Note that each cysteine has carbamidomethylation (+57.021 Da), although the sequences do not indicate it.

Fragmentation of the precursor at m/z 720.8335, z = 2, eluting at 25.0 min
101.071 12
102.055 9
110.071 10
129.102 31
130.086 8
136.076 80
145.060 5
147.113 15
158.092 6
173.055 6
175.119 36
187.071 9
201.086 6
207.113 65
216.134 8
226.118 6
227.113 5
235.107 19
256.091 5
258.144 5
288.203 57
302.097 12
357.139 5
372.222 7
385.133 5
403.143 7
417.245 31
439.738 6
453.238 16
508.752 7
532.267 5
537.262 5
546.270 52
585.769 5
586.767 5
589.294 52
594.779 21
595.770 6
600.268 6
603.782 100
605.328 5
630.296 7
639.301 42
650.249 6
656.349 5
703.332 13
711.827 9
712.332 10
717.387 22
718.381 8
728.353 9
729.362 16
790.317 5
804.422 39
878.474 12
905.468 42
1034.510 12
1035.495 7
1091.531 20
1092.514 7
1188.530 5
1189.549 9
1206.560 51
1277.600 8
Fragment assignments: 175.119 is y1 +R | 288.203 is y2 +L | 417.245 is y3 +E | 532.267 is y4 +D | 589.294 is y5 +G | 717.387 is y6 +K | 804.422 is y7 +S | 905.468 is y8 +T | 453.238 is y8^2 | 1034.510 is y9 +E | 1091.531 is y10 +G | 546.270 is y10^2 | 1206.560 is y11 +N(+0.98) | 603.782 is y11^2 | 1277.600 is y12 +A | 639.301 is y12^2 | 235.107 is b2 +YA | 158.092 is y1-NH3 | 508.752 is y9-H2O^2 | 537.262 is y10-H2O^2 | 594.779 is y11-H2O^2 | 630.296 is y12-H2O^2 | 207.113 is a2 | 711.827 is prec-H2O^2 | 145.060 is N(+0.98)G-CO internal | 173.055 is N(+0.98)G internal | 187.071 is AN(+0.98) internal | 216.134 is SK internal | 302.097 is N(+0.98)GE internal | 403.143 is N(+0.98)GET internal | 102.055 is Imm-E | 136.076 is Imm-Y | 712.332 is prec-H2O^2 iso1
First choice: YAN(+0.98)GETSKGDELR
Probability: 0.99
Close rivals: none in contention
Modifications: deamidation on N3 | Elemental formula: C59H93N17O25 | Matched intensity: 77% | Bond coverage: 12 of 12 | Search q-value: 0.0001 | Protein: Zinc finger MYM-type protein 3 (ZMYM3, Q14202) | Protein positions: 1079-1091 | Observed mass: 1439.652 Da | Order not fixed by the main ion series: none

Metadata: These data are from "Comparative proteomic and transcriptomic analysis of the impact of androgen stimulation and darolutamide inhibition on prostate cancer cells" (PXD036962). Taxonomy: Homo sapiens. Sample conditions: strain: VCaP; material: prostate cancer cell line. The enzyme used for digestion was trypsin. How were the spectra acquired? On Q Exactive Plus, using HCD.